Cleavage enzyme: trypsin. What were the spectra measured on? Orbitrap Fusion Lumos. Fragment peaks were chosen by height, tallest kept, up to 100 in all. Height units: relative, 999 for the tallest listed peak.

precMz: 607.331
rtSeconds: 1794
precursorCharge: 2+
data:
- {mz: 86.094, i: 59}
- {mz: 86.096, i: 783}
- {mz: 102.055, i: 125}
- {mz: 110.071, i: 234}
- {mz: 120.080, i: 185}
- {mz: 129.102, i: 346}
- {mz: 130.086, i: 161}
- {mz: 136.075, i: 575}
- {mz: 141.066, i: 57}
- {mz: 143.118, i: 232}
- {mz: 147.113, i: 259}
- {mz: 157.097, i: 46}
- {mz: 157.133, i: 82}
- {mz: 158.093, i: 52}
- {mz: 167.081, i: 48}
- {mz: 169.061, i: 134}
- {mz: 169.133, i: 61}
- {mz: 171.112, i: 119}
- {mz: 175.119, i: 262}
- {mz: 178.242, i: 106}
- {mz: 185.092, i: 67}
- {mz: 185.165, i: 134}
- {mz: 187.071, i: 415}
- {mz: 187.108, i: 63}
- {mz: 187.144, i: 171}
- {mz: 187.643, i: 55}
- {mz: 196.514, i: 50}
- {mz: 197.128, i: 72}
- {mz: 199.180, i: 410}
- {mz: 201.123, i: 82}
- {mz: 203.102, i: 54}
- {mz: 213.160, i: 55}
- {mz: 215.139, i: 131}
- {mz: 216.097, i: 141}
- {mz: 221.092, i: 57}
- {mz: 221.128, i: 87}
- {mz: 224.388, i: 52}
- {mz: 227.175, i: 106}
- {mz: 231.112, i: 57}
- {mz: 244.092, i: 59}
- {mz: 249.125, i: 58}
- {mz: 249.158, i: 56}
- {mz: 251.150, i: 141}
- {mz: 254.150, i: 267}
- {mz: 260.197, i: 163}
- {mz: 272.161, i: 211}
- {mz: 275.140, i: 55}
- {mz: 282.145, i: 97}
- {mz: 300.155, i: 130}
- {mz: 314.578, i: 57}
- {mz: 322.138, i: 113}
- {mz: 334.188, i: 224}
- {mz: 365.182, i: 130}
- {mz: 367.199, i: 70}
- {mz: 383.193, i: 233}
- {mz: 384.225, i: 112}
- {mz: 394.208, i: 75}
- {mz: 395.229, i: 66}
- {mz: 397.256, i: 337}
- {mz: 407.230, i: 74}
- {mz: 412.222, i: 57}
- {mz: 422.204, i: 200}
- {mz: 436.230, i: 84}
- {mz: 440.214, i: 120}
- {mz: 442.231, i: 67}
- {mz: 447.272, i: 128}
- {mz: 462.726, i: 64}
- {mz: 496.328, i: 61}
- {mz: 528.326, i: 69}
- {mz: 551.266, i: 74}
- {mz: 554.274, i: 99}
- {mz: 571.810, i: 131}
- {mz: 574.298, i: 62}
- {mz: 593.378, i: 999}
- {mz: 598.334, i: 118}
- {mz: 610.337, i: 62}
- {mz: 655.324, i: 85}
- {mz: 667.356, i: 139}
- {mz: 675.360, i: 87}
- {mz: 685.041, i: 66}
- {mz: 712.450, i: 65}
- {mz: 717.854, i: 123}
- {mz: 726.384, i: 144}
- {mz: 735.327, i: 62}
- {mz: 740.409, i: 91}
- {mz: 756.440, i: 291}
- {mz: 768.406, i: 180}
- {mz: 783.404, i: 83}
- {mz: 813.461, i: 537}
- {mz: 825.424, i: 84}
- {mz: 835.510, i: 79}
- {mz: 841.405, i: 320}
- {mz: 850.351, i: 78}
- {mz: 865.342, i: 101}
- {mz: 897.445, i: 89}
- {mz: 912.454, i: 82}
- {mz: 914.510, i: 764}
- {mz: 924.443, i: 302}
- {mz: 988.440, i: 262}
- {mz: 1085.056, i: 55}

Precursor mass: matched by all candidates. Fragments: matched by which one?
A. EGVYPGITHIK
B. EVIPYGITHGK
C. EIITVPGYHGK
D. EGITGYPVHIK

D fits best.

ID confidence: secure
Fragment assignments: y1 = 147.113, y2 = 260.197, y3 = 397.256, y4 = 496.328, y5 = 593.378, y6 = 756.440, y7 = 813.461, y7++ = 407.230, y8 = 914.510, b2 = 187.071, b3 = 300.155, y1-H2O = 129.102, y1-NH3 = 130.086, b2-H2O = 169.061, b3-H2O = 282.145, b4-H2O = 383.193, b5-H2O = 440.214, a1 = 102.055, a3 = 272.161, internal GI-CO = 143.118, internal PV-CO = 169.133, internal GI = 171.112, internal IT-CO = 187.144, internal PV = 197.128, internal IT = 215.139, internal GY = 221.092, internal HI = 251.150, internal TGY = 322.138, internal PVH = 334.188, internal PVHI = 447.272, imm(L/I) = 86.096, imm(H) = 110.071, imm(Y) = 136.075
Looks chimeric with: TSNEGVTMTFK (2+, m/z 607.79): y3 = 395.229, y6 = 726.384, y7 = 783.404, y8 = 912.454